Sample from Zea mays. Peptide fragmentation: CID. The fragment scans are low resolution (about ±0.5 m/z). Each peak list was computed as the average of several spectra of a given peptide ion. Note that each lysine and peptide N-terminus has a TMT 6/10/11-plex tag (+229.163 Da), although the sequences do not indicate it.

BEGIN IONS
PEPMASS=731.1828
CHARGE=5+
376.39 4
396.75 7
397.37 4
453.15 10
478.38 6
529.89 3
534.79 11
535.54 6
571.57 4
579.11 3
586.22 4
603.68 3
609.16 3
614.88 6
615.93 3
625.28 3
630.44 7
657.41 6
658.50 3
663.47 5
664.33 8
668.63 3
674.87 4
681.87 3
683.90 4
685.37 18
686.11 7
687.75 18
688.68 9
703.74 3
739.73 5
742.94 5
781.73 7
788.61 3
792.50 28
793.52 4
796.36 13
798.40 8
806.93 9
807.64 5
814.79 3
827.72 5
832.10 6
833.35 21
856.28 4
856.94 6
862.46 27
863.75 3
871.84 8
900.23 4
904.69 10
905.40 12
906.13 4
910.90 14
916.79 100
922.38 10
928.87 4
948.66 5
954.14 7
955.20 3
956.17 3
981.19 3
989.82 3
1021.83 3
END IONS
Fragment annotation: y1 +K (376.39), y11++ (685.37), y13++ +QD (806.93), y14++ +E (871.84), y15++ +T (922.38), y16+++ +F (664.33), y17+++ +A (687.75), y21+++ (833.35), y23+++ +YS (916.79), b4 (663.47), b5 +E (792.50), b6 +I (905.40), b7++ +Y (534.79), y22+++ or y14-H2O++ (862.46), b5 13C (793.52)
Likeliest peptide: TFGQEIYSPLLLAFTEQDGGNWANSHVAK [0.99]
Monoisotopic mass: 3650.8775 Da; Bonds covered: 12 of 28